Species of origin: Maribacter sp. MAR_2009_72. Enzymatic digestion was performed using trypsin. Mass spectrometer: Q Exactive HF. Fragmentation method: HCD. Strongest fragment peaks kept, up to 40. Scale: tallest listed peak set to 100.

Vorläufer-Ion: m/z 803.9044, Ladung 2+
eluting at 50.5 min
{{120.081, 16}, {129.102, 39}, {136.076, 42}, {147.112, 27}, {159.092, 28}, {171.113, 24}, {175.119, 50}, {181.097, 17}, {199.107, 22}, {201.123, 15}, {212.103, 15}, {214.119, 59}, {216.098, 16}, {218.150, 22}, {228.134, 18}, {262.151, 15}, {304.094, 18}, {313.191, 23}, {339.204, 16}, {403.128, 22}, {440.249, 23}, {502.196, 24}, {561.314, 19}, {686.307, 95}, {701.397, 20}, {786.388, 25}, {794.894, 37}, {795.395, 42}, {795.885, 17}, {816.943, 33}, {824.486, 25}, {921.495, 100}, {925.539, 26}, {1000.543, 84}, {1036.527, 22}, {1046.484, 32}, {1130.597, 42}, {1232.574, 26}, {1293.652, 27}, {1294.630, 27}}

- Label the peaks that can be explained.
  imm. F	120.081
a2	129.102
imm. W	159.092
y1	175.119
int(IS)	201.123
y2	262.151
y4	561.314
b6	686.307
prec-H2O++	794.894
prec-NH3++	795.395
y7	921.495
y8	1036.527
b9	1046.484
b10	1232.574
y10	1294.630

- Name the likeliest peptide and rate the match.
  VGREEDNFVWISR (prob. 99%)

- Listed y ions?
  y1, y2, y4, y7, y8 and y10.

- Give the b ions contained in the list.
  b6, b9 and b10.

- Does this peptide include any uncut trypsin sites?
  1, C-terminal to R3.